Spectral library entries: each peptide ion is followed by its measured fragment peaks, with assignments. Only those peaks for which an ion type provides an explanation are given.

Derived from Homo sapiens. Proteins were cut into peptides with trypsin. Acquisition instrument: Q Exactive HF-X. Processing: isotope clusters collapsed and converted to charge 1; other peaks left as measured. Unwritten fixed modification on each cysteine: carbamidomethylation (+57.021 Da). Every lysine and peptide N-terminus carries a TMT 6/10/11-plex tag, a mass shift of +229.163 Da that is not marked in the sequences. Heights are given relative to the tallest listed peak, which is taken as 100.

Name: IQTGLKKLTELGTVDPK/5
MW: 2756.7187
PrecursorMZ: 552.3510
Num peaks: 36
159.077 3 internal TG
173.129 4 internal TV-CO
185.093 3 internal DP-CO
201.124 2 internal TV
213.088 2 internal DP
215.103 4 internal VD
230.171 40 cleaved tag
237.168 49 y2²⁺
315.260 4 a1
343.255 7 b1
376.277 59 y1
471.317 6 b2
473.330 100 y2
588.357 15 y3
629.383 3 b4
1428.987 2 a7
1438.973 3 b7-H2O
1456.985 9 b7
1542.074 6 a8
1570.070 10 b8
1643.123 3 a9
1653.108 3 b9-H2O
1671.117 14 b9
1772.166 27 a10
1782.150 5 b10-H2O
1800.161 83 b10
1885.250 12 a11
1895.228 2 b11-H2O
1913.245 31 b11
1942.273 3 a12
1952.262 4 b12-H2O
1970.267 79 b12
2043.319 35 a13
2053.304 48 b13-H2O
2071.315 31 b13
2285.412 15 b15
ID confidence: 0.99